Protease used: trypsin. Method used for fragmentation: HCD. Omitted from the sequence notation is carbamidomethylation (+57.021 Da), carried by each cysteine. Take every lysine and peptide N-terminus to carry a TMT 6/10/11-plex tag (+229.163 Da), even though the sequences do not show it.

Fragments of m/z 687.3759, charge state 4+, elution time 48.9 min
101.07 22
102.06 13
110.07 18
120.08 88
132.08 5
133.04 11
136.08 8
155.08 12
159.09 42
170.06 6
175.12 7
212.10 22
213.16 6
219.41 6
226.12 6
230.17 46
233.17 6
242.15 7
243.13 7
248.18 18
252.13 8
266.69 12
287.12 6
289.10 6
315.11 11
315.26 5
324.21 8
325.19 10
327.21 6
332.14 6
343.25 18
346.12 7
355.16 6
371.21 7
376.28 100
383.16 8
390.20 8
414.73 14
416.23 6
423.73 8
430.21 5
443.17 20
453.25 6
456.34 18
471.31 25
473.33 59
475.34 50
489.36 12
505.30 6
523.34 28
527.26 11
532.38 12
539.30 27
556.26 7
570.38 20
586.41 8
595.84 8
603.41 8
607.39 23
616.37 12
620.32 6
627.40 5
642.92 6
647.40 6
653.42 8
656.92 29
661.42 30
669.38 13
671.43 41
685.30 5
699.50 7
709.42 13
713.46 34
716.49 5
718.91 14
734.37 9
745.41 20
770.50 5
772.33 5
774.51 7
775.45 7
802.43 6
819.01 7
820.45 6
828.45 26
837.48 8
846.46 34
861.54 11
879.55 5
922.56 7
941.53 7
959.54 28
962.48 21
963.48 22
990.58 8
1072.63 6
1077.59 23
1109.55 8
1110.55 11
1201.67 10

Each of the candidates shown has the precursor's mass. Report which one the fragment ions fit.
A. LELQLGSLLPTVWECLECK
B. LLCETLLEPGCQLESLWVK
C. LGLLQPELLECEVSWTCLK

LLCETLLEPGCQLESLWVK, option B.

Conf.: 0.90
Labelled peaks: y1 +K at 376.28, y2 +V at 475.34, y3 +W at 661.42, y4 +L at 774.51, y5 +S at 861.54, y6 +E at 990.58, b1 +L at 343.25, b2 +L at 456.34, b3 +C at 616.37, b4 +E at 745.41, b5 +T at 846.46, b6 +L at 959.54, b7 +L at 1072.63, b8 +E at 1201.67, b5-H2O at 828.45, b6-H2O at 941.53, a1 at 315.26, int(PGC) at 315.11, int(GCQ) at 346.12, int(PGCQ) at 443.17, int(PGCQL) at 556.26, int(PGCQLE) at 685.30, immonium Q at 101.07, immonium E at 102.06, immonium C(cam) at 133.04, immonium W at 159.09, tag ion at 230.17